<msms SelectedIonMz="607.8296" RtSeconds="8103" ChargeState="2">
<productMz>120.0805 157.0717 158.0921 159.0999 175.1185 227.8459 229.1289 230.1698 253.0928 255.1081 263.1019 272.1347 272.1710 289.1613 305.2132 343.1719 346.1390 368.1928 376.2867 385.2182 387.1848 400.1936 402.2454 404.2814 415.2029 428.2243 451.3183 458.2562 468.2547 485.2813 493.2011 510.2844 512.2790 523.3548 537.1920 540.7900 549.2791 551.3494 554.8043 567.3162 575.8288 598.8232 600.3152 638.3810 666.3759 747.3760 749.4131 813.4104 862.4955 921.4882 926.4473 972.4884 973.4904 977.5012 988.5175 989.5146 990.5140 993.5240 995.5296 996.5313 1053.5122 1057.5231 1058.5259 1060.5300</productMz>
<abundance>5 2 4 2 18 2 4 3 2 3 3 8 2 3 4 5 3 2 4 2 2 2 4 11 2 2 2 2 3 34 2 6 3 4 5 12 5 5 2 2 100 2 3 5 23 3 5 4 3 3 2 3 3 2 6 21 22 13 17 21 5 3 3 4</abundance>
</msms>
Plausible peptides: {"[TMTpro]-VFDM[Oxidation]LNR": "very strong"}
Formula: C47[13C]7H88N12[15N]2O15S; Precursor mass error: -0.3 ppm; Bond coverage: 6 of 6; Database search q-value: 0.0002; Neutral mass: 1213.645 Da; Order taken from the database: none
Peak labels:
ion	m/z
Imm-F	120.0805
y1-NH3	158.0921
y1	175.1185
y2-NH3	272.1347
y2	289.1613
cleaved tag	305.2132
a1	376.2867
y3-NH3	385.2182
y3	402.2454
b1	404.2814
y4-CH4SO	485.2813
a2	523.3548
y4	549.2791
b2	551.3494
precursor-CH4SO++	575.8288
precursor-H2O++	598.8232
a3	638.3810
b3	666.3759
y6-CH4SO	747.3760
b4-CH4SO	749.4131
b4	813.4104
b5-CH4SO	862.4955

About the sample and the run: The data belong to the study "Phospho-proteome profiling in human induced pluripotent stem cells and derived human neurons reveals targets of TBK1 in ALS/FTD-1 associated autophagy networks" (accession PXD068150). The material is from Homo sapiens. The sample: method: TMTpro 18-plex, Orbitrap HCD MS2. The sample was digested using trypsin. The spectra were recorded with HCD fragmentation.